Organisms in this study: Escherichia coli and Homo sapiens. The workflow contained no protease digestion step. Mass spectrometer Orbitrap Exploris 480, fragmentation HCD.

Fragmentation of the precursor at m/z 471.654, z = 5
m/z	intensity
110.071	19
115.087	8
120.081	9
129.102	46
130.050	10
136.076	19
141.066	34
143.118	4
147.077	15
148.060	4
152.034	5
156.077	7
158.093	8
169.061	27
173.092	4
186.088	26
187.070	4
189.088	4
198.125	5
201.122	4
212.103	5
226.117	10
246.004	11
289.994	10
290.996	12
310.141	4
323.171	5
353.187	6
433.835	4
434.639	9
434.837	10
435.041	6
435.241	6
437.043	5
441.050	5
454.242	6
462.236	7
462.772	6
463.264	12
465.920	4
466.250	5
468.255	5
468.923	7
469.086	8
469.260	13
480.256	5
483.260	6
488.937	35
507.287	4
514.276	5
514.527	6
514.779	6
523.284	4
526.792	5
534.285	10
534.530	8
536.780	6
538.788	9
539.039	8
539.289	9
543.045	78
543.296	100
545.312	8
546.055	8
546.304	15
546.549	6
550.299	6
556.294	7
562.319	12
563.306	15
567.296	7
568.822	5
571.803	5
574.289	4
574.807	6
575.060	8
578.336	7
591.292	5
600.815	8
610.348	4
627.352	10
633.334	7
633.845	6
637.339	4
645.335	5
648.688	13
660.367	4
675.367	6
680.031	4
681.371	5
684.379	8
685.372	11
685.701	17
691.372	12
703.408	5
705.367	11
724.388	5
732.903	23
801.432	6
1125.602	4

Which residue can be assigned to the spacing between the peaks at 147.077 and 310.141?
The peaks are 163.064 apart, matching tyrosine (Y) with residue mass 163.063.

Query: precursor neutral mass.
Multiplying (m/z − 1.00728) by 5 gives a neutral mass of 2353.234 Da.

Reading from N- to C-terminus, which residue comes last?
Q (glutamine).

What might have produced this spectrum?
{"ANPQDKVHPNKAEFIRAKYQ": "very high, 99%"}

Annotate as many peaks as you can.
110.071 is Imm-H; 120.081 is Imm-F; 130.050 is y1-NH3+; 136.076 is Imm-Y; 147.077 is y1+; 158.093 is a2+; 169.061 is b2-NH3+; 186.088 is b2+; 310.141 is y2+; 434.639 is y18^5; 434.837 is y18^5 M+1; 435.041 is y18^5 M+2; 435.241 is y18^5 M+3; 463.264 is y7++; 480.256 is int(DKVH); 488.937 is y12+++; 546.304 is int(EFIR); 563.306 is y9++; 610.348 is y15+++; 627.352 is y10++; 648.688 is y16+++; 675.367 is y11-H2O++; 684.379 is y11++; 691.372 is y17+++; 705.367 is int(PQDKVH); 724.388 is y12-NH3++; 732.903 is y12++; 801.432 is y13++; 1125.602 is y9+